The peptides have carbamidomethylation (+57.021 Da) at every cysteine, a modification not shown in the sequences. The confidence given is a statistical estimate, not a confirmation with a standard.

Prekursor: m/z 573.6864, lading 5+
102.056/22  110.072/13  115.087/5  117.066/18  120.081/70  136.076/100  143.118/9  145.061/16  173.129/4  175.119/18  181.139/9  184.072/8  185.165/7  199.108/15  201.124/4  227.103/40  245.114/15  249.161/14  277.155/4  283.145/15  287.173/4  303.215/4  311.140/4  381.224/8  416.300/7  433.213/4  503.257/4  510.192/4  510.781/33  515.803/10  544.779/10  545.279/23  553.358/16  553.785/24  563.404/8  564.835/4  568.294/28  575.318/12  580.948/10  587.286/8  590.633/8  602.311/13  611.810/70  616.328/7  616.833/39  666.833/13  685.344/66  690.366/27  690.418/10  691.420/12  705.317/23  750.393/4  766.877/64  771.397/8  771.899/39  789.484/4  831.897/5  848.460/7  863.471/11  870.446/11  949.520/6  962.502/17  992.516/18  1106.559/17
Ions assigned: 136.076 (imm Y); 120.081 (imm F); 611.810 (y10 2+); 685.344 (y11 2+); 766.877 (y12 2+); 227.103 (internal PQ(deam)); 510.781 (y8 2+); 568.294 (y9 2+); 553.785 (b11 2+); 102.056 (imm E); 117.066 (a2); 992.516 (b10); 175.119 (y1); 1106.559 (b11); 145.061 (b2); 553.358 (y4); 283.145 (internal YF-CO); 199.108 (internal PQ(deam)-CO); 110.072 (imm H); 602.311 (b12 2+); 666.833 (b13 2+); 863.471 (b9); 690.418 (y5); 544.779 (b11-H2O 2+); 184.072 (b3-H2O); 416.300 (y3); 949.520 (y7); 789.484 (y6); 750.393 (b8); 303.215 (y2); 311.140 (internal YF)
First choice: GSGLQGHIIENPQ(deam)YFSDACVHHIKR
Certainty: 0.90
Other possibilities: GSGLQGHIIENPQYFSDACVHHIKR isolated at M+1 0.10
Modifications: deamidation on Q13 | Monoisotopic mass: 2863.3824 Da | Cleavages seen: 18 of 24 | Species: Homo sapiens | Residues whose order the peaks leave open: G1-S2, G3-I8

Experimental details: Sample species: Homo sapiens. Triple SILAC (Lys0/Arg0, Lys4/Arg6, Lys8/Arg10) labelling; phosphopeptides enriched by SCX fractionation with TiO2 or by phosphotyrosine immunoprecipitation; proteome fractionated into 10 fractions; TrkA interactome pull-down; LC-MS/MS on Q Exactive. Sample conditions: strain: SH-SY5Y; material: cells; genotype: tetracycline-inducible TrkA expression, induced; treatment: NGF, unstimulated control (SILAC mix); method: Q Exactive, triple SILAC labelling; extract: TrkA interactome pull-down; silac time points: 0, 5, 10 min. The digest was prepared with trypsin. Peptide fragmentation: HCD.